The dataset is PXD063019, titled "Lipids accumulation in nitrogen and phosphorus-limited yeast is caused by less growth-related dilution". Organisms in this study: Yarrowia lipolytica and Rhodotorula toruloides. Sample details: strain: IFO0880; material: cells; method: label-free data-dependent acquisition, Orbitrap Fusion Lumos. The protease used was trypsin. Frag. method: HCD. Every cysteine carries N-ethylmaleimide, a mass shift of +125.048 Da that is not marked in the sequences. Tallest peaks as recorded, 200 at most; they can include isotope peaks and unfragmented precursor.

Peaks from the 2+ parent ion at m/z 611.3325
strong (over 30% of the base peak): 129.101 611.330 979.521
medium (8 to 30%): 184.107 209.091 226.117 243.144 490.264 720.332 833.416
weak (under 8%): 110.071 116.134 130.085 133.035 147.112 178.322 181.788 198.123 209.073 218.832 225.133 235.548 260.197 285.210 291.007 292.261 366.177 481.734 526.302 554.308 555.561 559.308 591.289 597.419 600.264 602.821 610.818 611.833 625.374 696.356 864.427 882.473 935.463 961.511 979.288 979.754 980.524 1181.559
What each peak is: 979.521 = y9 | 611.330 = precursor++ | 129.101 = y1-H2O | 226.117 = b2-NH3 | 490.264 = y9++ | 833.416 = b8 | 243.144 = b2 | 980.524 = y9 M+1 | 602.821 = precursor-NH3++ | 225.133 = b2-H2O | 882.473 = y8 | 961.511 = y9-H2O | 611.833 = precursor++ M+1 | 260.197 = y2 | 481.734 = b9++ | 110.071 = imm H | 591.289 = internal PGAEVH | 147.112 = y1 | 625.374 = y5 | 526.302 = y4 | 554.308 = y10++ | 696.356 = b7 | 366.177 = internal EVH | 130.085 = y1-NH3
Candidates:
1. NKPGAEVHELK, probability 0.99
Modified residues: none; Molecular formula: C53H88N16O17; Share of listed intensity explained: 74%; Bond coverage: 8 of 10; Measured neutral mass: 1220.650 Da